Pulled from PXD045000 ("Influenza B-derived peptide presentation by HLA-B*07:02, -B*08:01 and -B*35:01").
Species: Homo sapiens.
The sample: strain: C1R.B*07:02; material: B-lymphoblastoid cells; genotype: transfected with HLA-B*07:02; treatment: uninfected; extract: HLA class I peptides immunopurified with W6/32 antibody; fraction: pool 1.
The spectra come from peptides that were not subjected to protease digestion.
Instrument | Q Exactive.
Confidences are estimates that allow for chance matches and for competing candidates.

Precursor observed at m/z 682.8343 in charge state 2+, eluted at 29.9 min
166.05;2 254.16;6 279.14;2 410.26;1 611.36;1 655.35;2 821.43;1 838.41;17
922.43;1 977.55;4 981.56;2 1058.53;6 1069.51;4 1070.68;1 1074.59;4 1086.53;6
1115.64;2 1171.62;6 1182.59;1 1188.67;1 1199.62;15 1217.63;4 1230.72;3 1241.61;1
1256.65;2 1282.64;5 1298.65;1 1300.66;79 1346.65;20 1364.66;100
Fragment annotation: y1 (166.05) | y2 (279.14) | b2 (254.16) | b3 (410.26) | b7 (838.41) | b9 (1086.53) | b10 (1199.62) | b8-17 (922.43) | b9-17 (1069.51) | b10-17 (1182.59) | a9 (1058.53) | a10 (1171.62) | precursor (1364.66)
Likeliest peptide: RPRPSEDTFLM[Oxidation]
Assignment confidence: confident, 99%
Mods: oxidation on M11 | Molecular formula: C58H93N17O19S | Calculated monoisotopic mass: 1363.6554 Da | Explained intensity: 55% | Taxon: Homo sapiens | Precursor neutral mass: 1363.654 Da | Residues the ladder does not order: R1-P2, P4-D7, T8-F9